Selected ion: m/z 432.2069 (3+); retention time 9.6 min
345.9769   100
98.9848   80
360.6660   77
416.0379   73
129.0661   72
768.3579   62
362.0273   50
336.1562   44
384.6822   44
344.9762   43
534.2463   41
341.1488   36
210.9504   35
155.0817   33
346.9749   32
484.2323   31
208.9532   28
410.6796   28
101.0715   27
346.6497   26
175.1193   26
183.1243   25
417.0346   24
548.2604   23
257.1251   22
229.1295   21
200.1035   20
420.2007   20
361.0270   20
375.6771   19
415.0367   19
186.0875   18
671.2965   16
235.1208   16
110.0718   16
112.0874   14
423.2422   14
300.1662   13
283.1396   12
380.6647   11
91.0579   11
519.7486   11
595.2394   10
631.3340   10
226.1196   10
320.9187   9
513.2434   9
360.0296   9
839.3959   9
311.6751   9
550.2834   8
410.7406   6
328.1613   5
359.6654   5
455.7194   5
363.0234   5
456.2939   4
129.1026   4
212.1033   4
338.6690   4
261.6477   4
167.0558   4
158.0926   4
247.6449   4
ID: AGAGAGAAPHGGGGMR
Conf.: high, 99%
Other possibilities: nothing close
Modified residues: none | Molecular formula: C51H83N21O17S | Error: -0.6 ppm | Protein match: acetyl-CoA carboxytransferase (FRAAL1154, Q0RRK2) | Residues: 307-322 | Species: Frankia alni | Stretches of unproven order: A1-G2, G13-M15
Ion assignments:
345.9769   100 (n/a)
98.9848   80 (n/a)
360.6660   77 (n/a)
416.0379   73 (n/a)
129.0661   72 (b2)
768.3579   62 (y8)
362.0273   50 (n/a)
336.1562   44 (y7++)
384.6822   44 (y8++)
344.9762   43 (n/a)
534.2463   41 (y6)
341.1488   36 (n/a)
210.9504   35 (n/a)
155.0817   33 (n/a)
346.9749   32 (n/a)
484.2323   31 (y11++)
208.9532   28 (n/a)
410.6796   28 (n/a)
101.0715   27 (a2)
346.6497   26 (n/a)
175.1193   26 (y1)
183.1243   25 (n/a)
417.0346   24 (n/a)
548.2604   23 (y13++)
257.1251   22 (b4)
229.1295   21 (a4)
200.1035   20 (b3)
420.2007   20 (y4)
361.0270   20 (n/a)
375.6771   19 (n/a)
415.0367   19 (n/a)
186.0875   18 (internal GAG)
671.2965   16 (n/a)
235.1208   16 (n/a)
110.0718   16 (imm(H))
112.0874   14 (imm(R-NH3))
423.2422   14 (n/a)
300.1662   13 (a5)
283.1396   12 (n/a)
380.6647   11 (n/a)
91.0579   11 (n/a)
519.7486   11 (y12++)
595.2394   10 (n/a)
631.3340   10 (n/a)
226.1196   10 (n/a)
320.9187   9 (n/a)
513.2434   9 (n/a)
360.0296   9 (n/a)
839.3959   9 (y9)
311.6751   9 (n/a)
550.2834   8 (n/a)
410.7406   6 (n/a)
328.1613   5 (b5)
359.6654   5 (n/a)
455.7194   5 (y10++)
363.0234   5 (n/a)
456.2939   4 (n/a)
129.1026   4 (n/a)
212.1033   4 (n/a)
338.6690   4 (n/a)
261.6477   4 (n/a)
167.0558   4 (n/a)
158.0926   4 (y1-NH3)
247.6449   4 (n/a)

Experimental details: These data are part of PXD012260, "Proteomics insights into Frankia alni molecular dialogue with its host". The sample derives from Frankia alni ACN14a. Recorded for this sample: strain: ACN14a. The protein sample was treated with trypsin for digestion. Source instrument: Q Exactive.